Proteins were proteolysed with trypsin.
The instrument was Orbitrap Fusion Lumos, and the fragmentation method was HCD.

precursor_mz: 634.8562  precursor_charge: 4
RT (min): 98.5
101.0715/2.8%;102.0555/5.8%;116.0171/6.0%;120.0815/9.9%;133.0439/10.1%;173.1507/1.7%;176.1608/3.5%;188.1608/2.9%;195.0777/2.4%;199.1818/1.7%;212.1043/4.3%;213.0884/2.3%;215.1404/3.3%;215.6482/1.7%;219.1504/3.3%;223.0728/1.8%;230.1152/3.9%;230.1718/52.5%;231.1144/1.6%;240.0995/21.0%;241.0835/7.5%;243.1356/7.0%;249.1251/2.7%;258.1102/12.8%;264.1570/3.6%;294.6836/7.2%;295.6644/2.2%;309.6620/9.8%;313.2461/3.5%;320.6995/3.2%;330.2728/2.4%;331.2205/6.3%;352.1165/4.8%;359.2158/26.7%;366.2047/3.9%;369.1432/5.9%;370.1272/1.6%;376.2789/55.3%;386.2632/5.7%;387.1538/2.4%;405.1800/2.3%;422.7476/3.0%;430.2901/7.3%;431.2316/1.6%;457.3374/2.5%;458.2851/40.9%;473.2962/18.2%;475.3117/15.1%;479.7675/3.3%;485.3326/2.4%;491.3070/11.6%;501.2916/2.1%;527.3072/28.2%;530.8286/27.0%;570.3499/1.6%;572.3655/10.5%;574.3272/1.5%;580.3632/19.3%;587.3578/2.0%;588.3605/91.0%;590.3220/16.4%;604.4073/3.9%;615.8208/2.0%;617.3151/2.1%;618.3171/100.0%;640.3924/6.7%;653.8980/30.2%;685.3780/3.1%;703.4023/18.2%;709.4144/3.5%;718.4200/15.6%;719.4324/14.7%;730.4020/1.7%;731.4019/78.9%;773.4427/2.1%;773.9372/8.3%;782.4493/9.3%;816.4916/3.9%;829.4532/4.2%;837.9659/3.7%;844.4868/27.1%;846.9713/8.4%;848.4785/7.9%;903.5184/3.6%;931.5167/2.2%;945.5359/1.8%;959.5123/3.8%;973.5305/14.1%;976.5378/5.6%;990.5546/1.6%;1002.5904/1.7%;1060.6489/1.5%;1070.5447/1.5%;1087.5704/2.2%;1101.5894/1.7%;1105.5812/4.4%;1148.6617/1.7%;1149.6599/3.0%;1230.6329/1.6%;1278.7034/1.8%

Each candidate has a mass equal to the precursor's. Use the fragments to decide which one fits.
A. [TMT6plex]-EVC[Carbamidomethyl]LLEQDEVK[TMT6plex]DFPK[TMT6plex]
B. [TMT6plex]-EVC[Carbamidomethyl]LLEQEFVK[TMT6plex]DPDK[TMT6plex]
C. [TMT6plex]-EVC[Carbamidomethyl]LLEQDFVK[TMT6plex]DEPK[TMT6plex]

Choose B, [TMT6plex]-EVC[Carbamidomethyl]LLEQEFVK[TMT6plex]DPDK[TMT6plex]. Matched b and y ions by option: 12 for A, 20 for B and 13 for C.

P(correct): 99%
Ion assignments:
- y1, 376.2789
- y2, 491.3070
- y3, 588.3605
- y3++, 294.6836
- y5, 1060.6489
- y5++, 530.8286
- y6++, 580.3632
- y7++, 653.8980
- y8++, 718.4200
- y9++, 782.4493
- y10++, 846.9713
- y11++, 903.5184
- b1, 359.2158
- b2, 458.2851
- b3, 618.3171
- b4, 731.4019
- b5, 844.4868
- b6, 973.5305
- b7, 1101.5894
- b8, 1230.6329
- y2-H2O, 473.2962
- y3-H2O, 570.3499
- y4-H2O, 685.3780
- y8-H2O++, 709.4144
- y9-H2O++, 773.4427
- y9-NH3++, 773.9372
- y10-H2O++, 837.9659
- a1, 331.2205
- a2, 430.2901
- a3, 590.3220
- a4, 703.4023
- a5, 816.4916
- a6, 945.5359
- internal DP, 213.0884
- internal LE-CO, 215.1404
- internal EQ-CO, 230.1152
- internal EQ-H2O, 240.0995
- internal LE, 243.1356
- internal EQ, 258.1102
- internal EQE-H2O, 369.1432
- internal EQE, 387.1538
- internal QEF, 405.1800
- internal VK[TMT6plex], 457.3374
- internal VK[TMT6plex]D, 572.3655
- internal FVK[TMT6plex], 604.4073
- internal FVK[TMT6plex]D, 719.4324
- immonium Q, 101.0715
- immonium E, 102.0555
- immonium F, 120.0815
- immonium C(cam), 133.0439
- tag ion, 230.1718